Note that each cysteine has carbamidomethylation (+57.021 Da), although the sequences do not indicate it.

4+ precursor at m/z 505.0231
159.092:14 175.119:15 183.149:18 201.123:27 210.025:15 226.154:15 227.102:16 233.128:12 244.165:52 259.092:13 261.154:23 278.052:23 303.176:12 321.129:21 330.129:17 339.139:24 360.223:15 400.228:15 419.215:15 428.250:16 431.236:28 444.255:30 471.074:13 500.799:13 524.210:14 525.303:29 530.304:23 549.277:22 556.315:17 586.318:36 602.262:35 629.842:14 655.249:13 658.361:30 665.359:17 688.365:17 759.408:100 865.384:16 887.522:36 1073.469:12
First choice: GKLEPYAEEIKTQVQQR (prob. 99%)
Monoisotopic mass: 2016.0640 Da
Error: -0.4 ppm
Cleavages seen: 12 of 16
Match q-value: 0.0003
Order not fixed by the main ion series: G1-E4
Peak identities:
* 175.119 = y1
* 227.102 = internal EP
* 259.092 = internal EE
* 303.176 = y2
* 330.129 = internal AEE
* 428.250 = b4
* 431.236 = y3
* 444.255 = y7^2+
* 500.799 = y8^2+
* 525.303 = b5
* 530.304 = y4
* 556.315 = y9-H2O^2+
* 629.842 = b11^2+
* 658.361 = y5
* 665.359 = y11^2+
* 688.365 = b6
* 759.408 = b7
Looks chimeric with: SNHPIMVDGHDVMPEVNK/4 at m/z 505.49, with y2 261.154, b3 339.139, y3 360.223, b5 549.277, y5 586.318

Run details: The sample material stems from Salmo salar. Conditions of this sample: material: blood plasma. Protease: trypsin. Acquired on Q Exactive.